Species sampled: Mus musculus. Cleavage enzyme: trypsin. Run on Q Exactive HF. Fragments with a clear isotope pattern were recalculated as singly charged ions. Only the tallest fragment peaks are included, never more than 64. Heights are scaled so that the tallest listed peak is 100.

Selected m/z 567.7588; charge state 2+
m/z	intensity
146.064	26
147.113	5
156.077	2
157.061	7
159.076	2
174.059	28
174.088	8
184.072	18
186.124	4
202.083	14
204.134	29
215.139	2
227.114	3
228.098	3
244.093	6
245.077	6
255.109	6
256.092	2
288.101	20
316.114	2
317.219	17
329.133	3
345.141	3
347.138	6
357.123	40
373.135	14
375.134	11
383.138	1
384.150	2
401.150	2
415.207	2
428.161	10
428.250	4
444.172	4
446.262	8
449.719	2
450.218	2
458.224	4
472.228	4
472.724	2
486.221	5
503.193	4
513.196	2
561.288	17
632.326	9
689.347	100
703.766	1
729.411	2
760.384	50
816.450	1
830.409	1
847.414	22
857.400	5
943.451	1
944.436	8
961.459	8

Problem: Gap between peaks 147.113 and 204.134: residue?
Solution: The gap is 57.021, which matches glycine (G), residue mass 57.021.

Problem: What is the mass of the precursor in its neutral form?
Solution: 1133.503 Da, where the mass equals 2 times (m/z − 1.00728).

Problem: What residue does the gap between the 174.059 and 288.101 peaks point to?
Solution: Gap 114.042: asparagine (N), residue mass 114.043.

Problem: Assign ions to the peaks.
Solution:
y1 +K	147.113
y2 +G	204.134
y3 +I	317.219
y4 +E	446.262
y5 +D	561.288
y6 +A	632.326
y7 +G	689.347
y8 +A	760.384
y9 +S	847.414
y10 +N	961.459
b1 +[Acetyl]-M	174.059
b2 +N	288.101
b3 +S	375.134
b5 +AG	503.193
y2-H2O	186.124
y4-H2O	428.250
y9-H2O++	415.207
y10-H2O	943.451
y10-NH3	944.436
y10-H2O++	472.228
y10-NH3++	472.724
b3-H2O	357.123
b4-H2O	428.161
a1	146.064
a3	347.138
internal-SA	159.076
internal-NS-CO	174.088
internal-NS-H2O	184.072
internal-NS	202.083
internal-GAD	244.093
internal-DE	245.077
internal-ADE	316.114
internal-GADE	373.135

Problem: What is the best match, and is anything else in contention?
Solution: [Acetyl]-MNSAGADEIGK
Probability correct: 0.99